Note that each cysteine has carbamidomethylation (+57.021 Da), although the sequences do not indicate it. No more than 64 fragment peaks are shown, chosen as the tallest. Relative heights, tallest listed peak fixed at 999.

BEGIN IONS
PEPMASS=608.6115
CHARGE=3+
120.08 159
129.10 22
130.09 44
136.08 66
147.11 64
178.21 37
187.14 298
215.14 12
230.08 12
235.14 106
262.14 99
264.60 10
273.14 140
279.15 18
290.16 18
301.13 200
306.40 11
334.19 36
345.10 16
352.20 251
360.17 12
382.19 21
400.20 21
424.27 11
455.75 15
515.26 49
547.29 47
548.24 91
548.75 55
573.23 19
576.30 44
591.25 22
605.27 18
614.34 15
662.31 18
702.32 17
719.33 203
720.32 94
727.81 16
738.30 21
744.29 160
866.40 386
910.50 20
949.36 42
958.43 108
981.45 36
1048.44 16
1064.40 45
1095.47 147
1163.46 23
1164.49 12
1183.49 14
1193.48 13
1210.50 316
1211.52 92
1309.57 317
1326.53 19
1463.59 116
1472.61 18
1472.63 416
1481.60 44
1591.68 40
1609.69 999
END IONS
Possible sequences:
1. TIHYVDGGDFGN(+0.98)REDK | 99%
Mods: deamidation on N12
Theoretical neutral mass: 1822.8122 Da
Precursor error: +0.3 ppm
Backbone bonds with an ion: 11 of 15
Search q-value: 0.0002
Precursor neutral mass: 1822.813 Da
Order not fixed by the main ion series: T1-I2, G7-D9, R13-E14
Peak labels: 147.11 -> y1 | 262.14 -> y2 | 547.29 -> y4 | 662.31 -> y5 | 719.33 -> y6 | 360.17 -> y6 2+ | 866.40 -> y7 | 1095.47 -> y10 | 548.24 -> y10 2+ | 1210.50 -> y11 | 1309.57 -> y12 | 1472.63 -> y13 | 1609.69 -> y14 | 215.14 -> b2 | 352.20 -> b3 | 515.26 -> b4 | 958.43 -> b9 | 129.10 -> y1-H2O | 130.09 -> y1-NH3 | 1193.48 -> y11-NH3 | 727.81 -> y13-H2O 2+ | 1591.68 -> y14-H2O | 334.19 -> b3-H2O | 187.14 -> a2 | 230.08 -> int. DGG | 273.14 -> int. HY-CO | 301.13 -> int. HY | 345.10 -> int. DGGD | 400.20 -> int. HYV | 120.08 -> Imm-F | 136.08 -> Imm-Y

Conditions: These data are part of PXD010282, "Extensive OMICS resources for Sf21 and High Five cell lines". The study covers Spodoptera frugiperda and Trichoplusia ni. The sample: strain: High Five; material: cells; extract: tryptic peptides, high pH reversed-phase prefractionated; method: MaxQuant Andromeda peak list, HCD FTMS. Digestion protease: trypsin. Processing: isotope clusters collapsed and converted to charge 1; other peaks left as measured.